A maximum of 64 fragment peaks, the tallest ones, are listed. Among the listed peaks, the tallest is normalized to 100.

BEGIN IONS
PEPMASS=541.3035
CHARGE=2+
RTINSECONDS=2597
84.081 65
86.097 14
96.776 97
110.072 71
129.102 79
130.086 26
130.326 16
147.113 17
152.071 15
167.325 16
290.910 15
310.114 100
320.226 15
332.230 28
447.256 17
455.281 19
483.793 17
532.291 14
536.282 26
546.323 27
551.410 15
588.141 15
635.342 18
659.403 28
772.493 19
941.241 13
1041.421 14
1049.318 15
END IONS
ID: DGHLIVN[Deamidated]GKK (confidence 99%)
Modified residues: deamidation on N7
Chemical formula: C47H80N14O15
Monoisotopic mass: 1080.5928 Da
Error: -0.3 ppm
Matched intensity: 70%
Backbone bonds with an ion: 8 of 9
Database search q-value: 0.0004
Taxon: Escherichia coli
Neutral mass: 1080.592 Da
Peak assignments: 147.113 = y1 | 332.230 = y3 | 447.256 = y4 | 546.323 = y5 | 659.403 = y6 | 772.493 = y7 | 455.281 = y8++ | 483.793 = y9++ | 310.114 = b3 | 536.282 = b5 | 635.342 = b6 | 129.102 = y1-H2O | 130.086 = y1-NH3 | 532.291 = precursor-H2O++ | 84.081 = imm(K-NH3) | 86.097 = imm(L/I) | 110.072 = imm(H)

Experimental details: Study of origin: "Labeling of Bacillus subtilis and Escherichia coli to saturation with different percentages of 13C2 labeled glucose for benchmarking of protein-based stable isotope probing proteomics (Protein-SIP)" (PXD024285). The study's record names Escherichia coli and Bacillus subtilis subsp. subtilis 6051-HGW. Sample conditions: strain: K12; material: cells; medium: M9 minimal medium with glucose; treatment: glucose-2-13C labeling; dose: 0% 13C2 glucose (natural abundance). The digestion used trypsin. Fragment spectra were generated by HCD and measured on Q Exactive Plus.